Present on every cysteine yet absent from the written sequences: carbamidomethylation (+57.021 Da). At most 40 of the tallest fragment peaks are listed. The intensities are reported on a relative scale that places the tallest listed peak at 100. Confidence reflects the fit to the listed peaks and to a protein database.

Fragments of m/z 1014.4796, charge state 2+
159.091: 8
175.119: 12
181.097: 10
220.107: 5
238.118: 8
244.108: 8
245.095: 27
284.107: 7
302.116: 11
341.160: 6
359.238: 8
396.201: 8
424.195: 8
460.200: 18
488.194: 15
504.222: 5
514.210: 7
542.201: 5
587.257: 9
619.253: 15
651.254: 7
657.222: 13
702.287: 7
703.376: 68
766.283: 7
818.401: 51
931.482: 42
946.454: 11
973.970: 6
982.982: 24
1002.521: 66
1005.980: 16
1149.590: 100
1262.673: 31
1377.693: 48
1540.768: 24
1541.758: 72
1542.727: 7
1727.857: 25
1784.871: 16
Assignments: y1 +R 175.119; y3 +AL 359.238; y7 703.376; y8 +D 818.401; y9 +I 931.482; y10 +A 1002.521; y11 +F 1149.590; y12 +I 1262.673; y13 +D 1377.693; y14 +Y 1540.768; b2 +M(ox)P 245.095; b3 +G 302.116; b4 +W 488.194; b5 +Y 651.254; b6 +D 766.283; b2-CH4SO 181.097; b3-CH4SO 238.118; b3-H2O 284.107; b4-CH4SO 424.195; b5-CH4SO 587.257; b6-CH4SO 702.287; a4 460.200; prec-NH3^2 1005.980; internal-GW 244.108; internal-PGW 341.160; internal-PGWY 504.222; internal-PGWYD 619.253; Imm-W 159.091
First choice: M(ox)PGWYDIFAIDGSAEALR
Probability correct: 0.99
Other candidates: n/a
PTMs: oxidation on M1 | Chemical formula: C92H134N22O28S | Calculated monoisotopic mass: 2026.9459 Da | Precursor mass error: -0.6 ppm | Matched intensity: 76% | Backbone bonds with an ion: 12 of 17 | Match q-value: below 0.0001 | Order not fixed by the main ion series: M1-P2, G12-E15, A16-L17

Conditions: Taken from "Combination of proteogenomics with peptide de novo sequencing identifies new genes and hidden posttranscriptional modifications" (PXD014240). Source species: Sordaria macrospora. Sample conditions: strain: R19027 (wild type); genotype: wild type; genome: PRJNA391581; material: mycelium; time: 7 days; medium: BMM liquid medium; method: trypsin digestion, pH 8. Proteolytic enzyme: trypsin.